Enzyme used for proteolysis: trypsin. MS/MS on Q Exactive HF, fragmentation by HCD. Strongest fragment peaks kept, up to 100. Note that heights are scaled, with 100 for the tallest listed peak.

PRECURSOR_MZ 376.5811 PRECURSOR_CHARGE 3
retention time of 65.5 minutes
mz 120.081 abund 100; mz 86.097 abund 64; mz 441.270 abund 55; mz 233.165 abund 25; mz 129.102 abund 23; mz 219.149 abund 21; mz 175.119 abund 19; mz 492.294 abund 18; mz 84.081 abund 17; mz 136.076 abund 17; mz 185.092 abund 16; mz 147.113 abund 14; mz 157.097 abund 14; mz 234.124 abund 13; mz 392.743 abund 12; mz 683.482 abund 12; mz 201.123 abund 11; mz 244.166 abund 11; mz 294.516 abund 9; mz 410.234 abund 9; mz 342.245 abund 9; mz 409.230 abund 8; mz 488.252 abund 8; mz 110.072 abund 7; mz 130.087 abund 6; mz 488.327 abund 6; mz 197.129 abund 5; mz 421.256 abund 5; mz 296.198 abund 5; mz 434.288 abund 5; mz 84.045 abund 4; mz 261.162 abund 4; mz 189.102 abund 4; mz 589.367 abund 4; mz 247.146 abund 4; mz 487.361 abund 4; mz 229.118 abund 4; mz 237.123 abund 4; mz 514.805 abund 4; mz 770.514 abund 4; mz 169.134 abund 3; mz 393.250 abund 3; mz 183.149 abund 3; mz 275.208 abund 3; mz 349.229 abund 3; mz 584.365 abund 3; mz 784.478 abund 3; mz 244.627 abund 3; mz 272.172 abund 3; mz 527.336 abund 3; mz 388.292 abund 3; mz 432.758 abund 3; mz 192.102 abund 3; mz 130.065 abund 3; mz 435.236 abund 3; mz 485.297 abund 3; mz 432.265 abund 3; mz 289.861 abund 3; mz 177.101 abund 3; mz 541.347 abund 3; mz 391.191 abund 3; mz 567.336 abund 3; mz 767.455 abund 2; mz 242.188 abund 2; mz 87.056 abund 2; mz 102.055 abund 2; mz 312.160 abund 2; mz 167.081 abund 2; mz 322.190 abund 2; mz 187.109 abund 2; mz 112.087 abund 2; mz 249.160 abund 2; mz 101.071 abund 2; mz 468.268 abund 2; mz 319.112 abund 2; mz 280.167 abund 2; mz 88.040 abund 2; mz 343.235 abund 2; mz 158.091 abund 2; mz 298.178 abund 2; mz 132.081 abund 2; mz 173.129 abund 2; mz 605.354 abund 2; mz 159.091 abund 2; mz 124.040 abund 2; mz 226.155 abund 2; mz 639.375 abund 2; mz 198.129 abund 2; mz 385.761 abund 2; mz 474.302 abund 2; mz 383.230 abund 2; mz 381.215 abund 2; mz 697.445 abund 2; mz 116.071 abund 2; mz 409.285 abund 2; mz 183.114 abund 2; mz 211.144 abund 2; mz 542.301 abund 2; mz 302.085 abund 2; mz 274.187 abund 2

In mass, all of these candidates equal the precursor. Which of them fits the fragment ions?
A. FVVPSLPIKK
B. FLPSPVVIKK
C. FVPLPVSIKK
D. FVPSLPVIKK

(B)
The b and y ion matches total 5 for A, 11 for B, 4 for C and 5 for D.

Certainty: high
Fragment assignments: imm(K-NH3) = 84.081 | imm(L/I) = 86.097 | imm(F) = 120.081 | y1-H2O = 129.102 | y1-NH3 = 130.087 | y1 = 147.113 | a2 = 233.165 | b2 = 261.162 | y2 = 275.208 | internal LPS-H2O = 280.167 | y8+++ = 289.861 | internal PVV = 296.198 | internal LPS = 298.178 | y6++ = 342.245 | internal PSPV = 381.215 | internal SPVV = 383.230 | y7++ = 385.761 | y3 = 388.292 | y8++ = 434.288 | y4 = 487.361 | b5 = 542.301 | y6 = 683.482 | y7 = 770.514